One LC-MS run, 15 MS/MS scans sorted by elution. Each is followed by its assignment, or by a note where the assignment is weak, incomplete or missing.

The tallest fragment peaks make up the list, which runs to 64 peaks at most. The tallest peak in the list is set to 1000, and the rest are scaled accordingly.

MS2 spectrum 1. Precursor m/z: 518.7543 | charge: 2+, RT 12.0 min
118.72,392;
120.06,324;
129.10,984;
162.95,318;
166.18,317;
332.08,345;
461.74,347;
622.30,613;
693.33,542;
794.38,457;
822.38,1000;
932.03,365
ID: LTEAFGNER, probable, 90%
Fragment assignments: y7 = 822.38 | y5 = 622.30 | y6 = 693.33

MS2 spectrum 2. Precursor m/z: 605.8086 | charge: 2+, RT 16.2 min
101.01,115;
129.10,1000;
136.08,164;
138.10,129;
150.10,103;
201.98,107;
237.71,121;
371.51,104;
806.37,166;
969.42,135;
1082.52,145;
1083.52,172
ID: KYEIEQSWK, possible, 60% / other, possible, 40%
Fragment assignments: y1-H2O = 129.10 | y8 isotope = 1083.52 | imm. Y = 136.08 | y8 = 1082.52

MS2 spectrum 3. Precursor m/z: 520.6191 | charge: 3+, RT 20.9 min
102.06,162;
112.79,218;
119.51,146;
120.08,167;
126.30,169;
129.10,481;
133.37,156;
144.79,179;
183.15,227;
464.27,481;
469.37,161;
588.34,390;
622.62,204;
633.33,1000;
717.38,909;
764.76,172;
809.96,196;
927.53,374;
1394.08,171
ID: KEEFVPIEEGKVR, probable, 90%
Fragment assignments: b5 = 633.33 | y6 = 717.38 | y8++ = 464.27 | y5 = 588.34 | y8 = 927.53 | imm. F = 120.08 | imm. E = 102.06

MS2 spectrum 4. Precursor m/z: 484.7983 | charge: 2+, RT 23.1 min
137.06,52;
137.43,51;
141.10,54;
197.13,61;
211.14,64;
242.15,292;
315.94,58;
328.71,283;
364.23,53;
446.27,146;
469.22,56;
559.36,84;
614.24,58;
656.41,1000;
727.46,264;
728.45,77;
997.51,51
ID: AGIAPLALSR, probable, 90%
Fragment assignments: y6 = 656.41 | b3 = 242.15 | y6++ = 328.71 | y7 = 727.46 | y4 = 446.27 | y5 = 559.36 | int(PL) = 211.14 | y7++ = 364.23

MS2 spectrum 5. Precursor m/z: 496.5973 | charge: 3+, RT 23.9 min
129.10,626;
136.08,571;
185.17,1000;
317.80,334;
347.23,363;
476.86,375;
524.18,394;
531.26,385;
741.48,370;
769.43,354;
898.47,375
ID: VLVDYEAYKPYK, probable, 90%
Fragment assignments: a2 = 185.17 | y1-H2O = 129.10 | imm. Y = 136.08 | y8++ = 531.26 | y7 = 898.47 | y6 = 769.43

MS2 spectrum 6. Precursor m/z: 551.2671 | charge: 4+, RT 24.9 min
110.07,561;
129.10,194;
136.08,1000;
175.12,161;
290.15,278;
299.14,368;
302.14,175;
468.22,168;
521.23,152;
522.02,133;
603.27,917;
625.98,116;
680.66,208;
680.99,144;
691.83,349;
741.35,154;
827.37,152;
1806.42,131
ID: YYKEHVDILDVSHPTDDR, confident, 99%
Fragment assignments: imm. Y = 136.08 | y5 = 603.27 | imm. H = 110.07 | a2 = 299.14 | y12++ = 691.83 | y2 = 290.15 | y5++ = 302.14 | b7++ = 468.22 | y1 = 175.12 | y9++ = 521.23 | y16+++ = 625.98

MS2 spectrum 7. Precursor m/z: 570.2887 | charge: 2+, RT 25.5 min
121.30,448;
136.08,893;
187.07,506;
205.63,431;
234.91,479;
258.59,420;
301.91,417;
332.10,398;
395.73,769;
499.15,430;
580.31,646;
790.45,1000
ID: EGYPIEYIR, probable, 90%
Fragment assignments: y6 = 790.45 | imm. Y = 136.08 | y6++ = 395.73 | y4 = 580.31 | b2 = 187.07

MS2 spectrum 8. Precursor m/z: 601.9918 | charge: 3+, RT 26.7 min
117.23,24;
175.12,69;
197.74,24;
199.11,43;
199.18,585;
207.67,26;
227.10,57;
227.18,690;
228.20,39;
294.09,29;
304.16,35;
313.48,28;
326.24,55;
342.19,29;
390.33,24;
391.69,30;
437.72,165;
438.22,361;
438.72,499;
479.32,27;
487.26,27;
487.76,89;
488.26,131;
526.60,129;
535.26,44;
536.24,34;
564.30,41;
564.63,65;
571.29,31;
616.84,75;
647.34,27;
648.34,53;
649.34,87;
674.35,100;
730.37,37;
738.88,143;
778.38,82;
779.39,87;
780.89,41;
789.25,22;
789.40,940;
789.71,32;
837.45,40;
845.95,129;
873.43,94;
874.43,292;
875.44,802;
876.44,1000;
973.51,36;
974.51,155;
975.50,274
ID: IITEDTKEAMREVLR, probable, 90%
Fragment assignments: y13++ = 789.40 | b2 = 227.18 | a2 = 199.18 | y12++ = 738.88 | y14++ = 845.95 | y13+++ = 526.60 | y11++ = 674.35 | y10++ = 616.84 | y1 = 175.12 | y14+++ isotope = 564.63 | y14+++ = 564.30 | y13-NH3++ = 780.89 | y12-NH3++ = 730.37

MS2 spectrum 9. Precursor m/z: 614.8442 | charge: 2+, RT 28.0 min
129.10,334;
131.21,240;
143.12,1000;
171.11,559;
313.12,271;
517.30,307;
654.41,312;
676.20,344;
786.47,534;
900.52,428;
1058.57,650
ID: AVSANGLVDALAK, probable, 90%
Fragment assignments: a2 = 143.12 | y11 = 1058.57 | b2 = 171.11 | y8 = 786.47 | y9 = 900.52 | y1-H2O = 129.10 | y5 = 517.30

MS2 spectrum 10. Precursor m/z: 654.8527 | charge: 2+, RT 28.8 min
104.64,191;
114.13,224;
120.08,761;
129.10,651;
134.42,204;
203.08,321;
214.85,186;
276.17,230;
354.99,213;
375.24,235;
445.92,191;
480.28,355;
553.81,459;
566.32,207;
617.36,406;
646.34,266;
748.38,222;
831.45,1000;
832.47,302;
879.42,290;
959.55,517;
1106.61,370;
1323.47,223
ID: AMFKDVLETVR, confident, 99%
Fragment assignments: y7 = 831.45 | imm. F = 120.08 | y8 = 959.55 | y9++ = 553.81 | y5 = 617.36 | y9 = 1106.61 | y8++ = 480.28 | b2 = 203.08 | p-NH3++ = 646.34 | y3 = 375.24 | int(FK) = 276.17

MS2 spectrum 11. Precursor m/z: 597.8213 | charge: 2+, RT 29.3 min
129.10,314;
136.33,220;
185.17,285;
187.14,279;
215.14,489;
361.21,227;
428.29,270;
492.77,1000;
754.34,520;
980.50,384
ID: TLLLSTEDFR, possible, 60% / other, possible, 40%
Fragment assignments: y6 = 754.34 | b2 = 215.14 | y8 = 980.50 | a2 = 187.14

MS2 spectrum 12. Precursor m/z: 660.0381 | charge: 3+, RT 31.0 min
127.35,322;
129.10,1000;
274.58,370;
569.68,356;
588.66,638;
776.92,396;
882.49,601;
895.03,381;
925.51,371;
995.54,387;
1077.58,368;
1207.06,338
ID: KSPISDNKIEEVIGHAIK, possible, 60% / other, possible, 40%
Fragment assignments: y1-H2O = 129.10 | y14++ = 776.92 | y9 = 995.54 | y17++ = 925.51

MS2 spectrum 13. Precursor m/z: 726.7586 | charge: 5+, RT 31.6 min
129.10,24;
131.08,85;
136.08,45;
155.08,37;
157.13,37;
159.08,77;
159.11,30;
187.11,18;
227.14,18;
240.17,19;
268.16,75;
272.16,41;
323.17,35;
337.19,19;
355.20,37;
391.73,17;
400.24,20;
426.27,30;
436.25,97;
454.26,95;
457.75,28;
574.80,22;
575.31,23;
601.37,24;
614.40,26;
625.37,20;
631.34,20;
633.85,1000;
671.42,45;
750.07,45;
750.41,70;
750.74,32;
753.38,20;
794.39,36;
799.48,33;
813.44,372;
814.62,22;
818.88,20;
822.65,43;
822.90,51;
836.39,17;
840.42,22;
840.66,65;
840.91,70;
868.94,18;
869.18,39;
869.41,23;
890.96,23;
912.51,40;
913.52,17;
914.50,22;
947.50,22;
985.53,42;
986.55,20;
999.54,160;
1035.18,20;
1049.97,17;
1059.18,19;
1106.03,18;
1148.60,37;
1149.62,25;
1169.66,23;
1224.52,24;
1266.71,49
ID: SALANAENNHNMDPEKLYIDQIYADQGPTLKR, probable, 90%
Fragment assignments: a2 = 131.08 | b2 = 159.08 | y19+++ isotope = 750.41 | y6 = 671.42 | y19+++ = 750.07 | imm. Y = 136.08 | y9 = 985.53 | b3 = 272.16 | y10 = 1148.60 | y7 = 799.48 | y8++ = 457.75 | y5 = 614.40 | y15++ = 890.96 | y10++ isotope = 575.31 | y8 = 914.50 | y10++ = 574.80 | y16++ = 947.50 | y7++ = 400.24 | y11++ = 631.34 | y7-NH3++ = 391.73
Likely co-fragmented peptide: SVPGISVPDALIER/2 at m/z 726.91, with b2 = 187.11 | b5 = 454.26 | y5 = 601.37 | y7 = 813.44 | y8 = 912.51 | y9 = 999.54 | y12 = 1266.71

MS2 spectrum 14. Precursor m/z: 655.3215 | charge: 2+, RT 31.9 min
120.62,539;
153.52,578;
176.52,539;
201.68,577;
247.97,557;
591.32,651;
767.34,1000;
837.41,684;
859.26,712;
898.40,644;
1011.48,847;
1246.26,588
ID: NALLMGMEFQR, probable, 90%
Fragment assignments: y6 = 767.34 | y8 = 1011.48 | y7 = 898.40

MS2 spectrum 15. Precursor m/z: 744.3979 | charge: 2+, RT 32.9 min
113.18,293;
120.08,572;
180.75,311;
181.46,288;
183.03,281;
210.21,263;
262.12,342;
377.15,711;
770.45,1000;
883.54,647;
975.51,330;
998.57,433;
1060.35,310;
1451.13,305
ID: FNDLDLGTIGGLPR, probable, 90%
Fragment assignments: y8 = 770.45 | b3 = 377.15 | y9 = 883.54 | imm. F = 120.08 | y10 = 998.57 | b2 = 262.12

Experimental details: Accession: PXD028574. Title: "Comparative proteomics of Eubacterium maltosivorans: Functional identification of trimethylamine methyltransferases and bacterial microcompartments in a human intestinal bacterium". In terms of species, the sample is from Eubacterium maltosivorans. Sample details: material: cells; medium: basal medium with 2.5 g/L peptone and 2.5 g/L yeast extract; time: late exponential phase. The protease here was trypsin. Acquisition: HCD on Orbitrap Exploris 480.